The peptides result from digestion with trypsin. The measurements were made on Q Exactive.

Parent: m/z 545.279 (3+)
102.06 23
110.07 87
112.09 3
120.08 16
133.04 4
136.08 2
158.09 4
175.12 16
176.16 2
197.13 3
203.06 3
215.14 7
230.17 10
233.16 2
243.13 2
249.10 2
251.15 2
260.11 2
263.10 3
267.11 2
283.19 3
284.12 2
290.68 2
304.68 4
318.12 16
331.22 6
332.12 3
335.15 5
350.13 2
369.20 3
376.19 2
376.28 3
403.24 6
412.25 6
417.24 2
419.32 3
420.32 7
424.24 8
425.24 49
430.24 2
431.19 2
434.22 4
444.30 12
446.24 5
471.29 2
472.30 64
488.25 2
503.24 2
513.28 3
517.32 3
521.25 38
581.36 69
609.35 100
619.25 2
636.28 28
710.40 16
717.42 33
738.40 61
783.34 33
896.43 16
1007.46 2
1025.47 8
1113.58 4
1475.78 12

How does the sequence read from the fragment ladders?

The precursor m/z of 545.279 at charge 3+ translates to a neutral mass of 1632.815 Da.

Series: y; read from: C-terminus; start: water plus a proton (19.018):
y1 175.12: +156.10 = R
y2 335.15: +160.03 = C(+57.02)
y3 434.22: +99.07 = V
y4 521.25: +87.03 = S
y5 636.28: +115.03 = D
y6 783.34: +147.06 = F
y7 896.43: +113.09 = L/I
y8 1025.47: +129.04 = E
Remaining mass between the last y ion and MH+: 608.35 = a stretch that the mass alone does not identify

b ions read from the N-terminal end; the starting point is a proton (1.007):
b2 472.30: +471.29 = a gap consistent with E + L/I, after taking off the terminal +229.16
b3 609.35: +137.05 = H
b4 738.40: +129.05 = E
b 1113.58: +375.18 = a stretch that the mass alone does not identify

The steps fix [471.29 Da]HELFDSVC[Carbamidomethyl]R, where a mass stands for residues that they leave open. Each L may be isoleucine.

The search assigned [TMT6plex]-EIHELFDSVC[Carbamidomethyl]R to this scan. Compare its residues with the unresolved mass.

[TMT6plex]-EI weighs 471.290, for the gap of 471.29.
Its calculated mass is 1632.813 Da, and the precursor gives 1632.815.

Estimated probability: 0.99
Fragment assignments:
imm(E): 102.06
imm(H): 110.07
imm(R-NH3): 112.09
imm(F): 120.08
imm(C(cam)): 133.04
y1-NH3: 158.09
y1: 175.12
EL-CO internal: 215.14
cleaved tag: 230.17
EL internal: 243.13
HE-H2O internal: 249.10
IH internal: 251.15
VC[Carbamidomethyl] internal: 260.11
FD internal: 263.10
HE internal: 267.11
y2-NH3: 318.12
a1: 331.22
FDS-H2O internal: 332.12
y2: 335.15
FDS internal: 350.13
LFD internal: 376.19
b5-H2O++: 417.24
y3: 434.22
a2: 444.30
b2: 472.30
y4-H2O: 503.24
y4: 521.25
a3: 581.36
b3: 609.35
y5-NH3: 619.25
y5: 636.28
a4: 710.40
b4: 738.40
y6: 783.34
y7: 896.43
y8-H2O: 1007.46
y8: 1025.47
b7: 1113.58